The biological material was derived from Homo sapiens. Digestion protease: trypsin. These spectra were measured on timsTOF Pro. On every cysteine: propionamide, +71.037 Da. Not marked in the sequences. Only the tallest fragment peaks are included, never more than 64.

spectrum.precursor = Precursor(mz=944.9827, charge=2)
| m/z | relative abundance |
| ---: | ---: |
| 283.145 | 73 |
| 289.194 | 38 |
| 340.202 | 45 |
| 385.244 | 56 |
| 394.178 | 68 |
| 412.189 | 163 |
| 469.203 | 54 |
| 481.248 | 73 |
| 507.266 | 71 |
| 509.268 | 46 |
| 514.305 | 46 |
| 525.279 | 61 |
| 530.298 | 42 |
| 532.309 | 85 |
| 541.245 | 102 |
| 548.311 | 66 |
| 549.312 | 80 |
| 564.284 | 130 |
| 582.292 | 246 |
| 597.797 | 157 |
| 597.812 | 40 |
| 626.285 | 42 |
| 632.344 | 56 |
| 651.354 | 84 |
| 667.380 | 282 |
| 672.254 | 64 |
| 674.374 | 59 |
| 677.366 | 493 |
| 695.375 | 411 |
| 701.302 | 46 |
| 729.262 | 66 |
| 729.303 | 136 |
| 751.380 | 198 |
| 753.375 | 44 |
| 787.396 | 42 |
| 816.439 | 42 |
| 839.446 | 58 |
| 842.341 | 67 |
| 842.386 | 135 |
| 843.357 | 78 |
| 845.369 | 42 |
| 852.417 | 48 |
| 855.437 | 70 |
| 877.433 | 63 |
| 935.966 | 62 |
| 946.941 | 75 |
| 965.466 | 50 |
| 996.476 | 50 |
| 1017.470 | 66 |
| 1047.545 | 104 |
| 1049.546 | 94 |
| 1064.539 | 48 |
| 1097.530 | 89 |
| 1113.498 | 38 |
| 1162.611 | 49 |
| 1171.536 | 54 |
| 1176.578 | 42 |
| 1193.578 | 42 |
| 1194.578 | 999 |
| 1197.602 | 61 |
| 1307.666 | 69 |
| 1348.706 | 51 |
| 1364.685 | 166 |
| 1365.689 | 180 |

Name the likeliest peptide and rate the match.
1) YFTLGLPTGSTPLGCYK (prob. 0.99)

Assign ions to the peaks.
y(11) at 1194.578, b(6)-18 at 677.366, b(6) at 695.375, a(6) at 667.380, b(5) at 582.292, y(6) at 751.380, y(13) iso1 at 1365.689, y(13) at 1364.685, b(3) at 412.189, y(11)^2+ at 597.797, b(5)-18 at 564.284, y(4) at 541.245, y(10) at 1097.530, a(2) at 283.145, b(4)-18 at 507.266, y(12) at 1307.666, b(3)-18 at 394.178, precursor-18^2+ at 935.966, b(4) at 525.279, int(TLGL) at 385.244, b(13) at 1348.706, y(9) at 996.476, y(7) at 852.417, y(11)-18 at 1176.578

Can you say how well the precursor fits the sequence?
The calculated m/z comes out at 944.9793, for an error of +3.6 ppm.